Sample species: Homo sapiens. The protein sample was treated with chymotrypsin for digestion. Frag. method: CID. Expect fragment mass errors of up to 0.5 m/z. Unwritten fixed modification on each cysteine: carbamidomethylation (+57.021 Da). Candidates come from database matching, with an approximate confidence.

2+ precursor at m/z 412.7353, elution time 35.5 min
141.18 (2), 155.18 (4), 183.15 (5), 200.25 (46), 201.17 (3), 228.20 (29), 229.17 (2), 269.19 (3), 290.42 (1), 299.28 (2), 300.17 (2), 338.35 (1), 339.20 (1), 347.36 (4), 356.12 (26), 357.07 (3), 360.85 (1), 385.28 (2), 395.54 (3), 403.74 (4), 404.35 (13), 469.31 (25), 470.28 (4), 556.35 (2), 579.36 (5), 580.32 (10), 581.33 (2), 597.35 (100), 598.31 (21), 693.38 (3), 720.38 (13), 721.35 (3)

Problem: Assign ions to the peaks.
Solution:
269.19 → y2
597.35 → y5
228.20 → b2
556.35 → b5
579.36 → y5-H2O
580.32 → y5-NH3
200.25 → a2
356.12 → y3 or b3
469.31 → y4 or b4
403.74 → prec-H2O(2+)
581.33 → y5-NH3 M+1
598.31 → y5 M+1

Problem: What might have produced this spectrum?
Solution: NIQISHL, 0.98

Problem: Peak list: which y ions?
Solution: y2 and y5.

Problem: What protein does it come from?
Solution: Cholesteryl ester transfer protein (CETP, P11597), residues 78 to 84.

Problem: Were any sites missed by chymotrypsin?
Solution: No.

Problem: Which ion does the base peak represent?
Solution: m/z 597.35 is due to y5, that is, the last 5 residues (QISHL), charge 1+.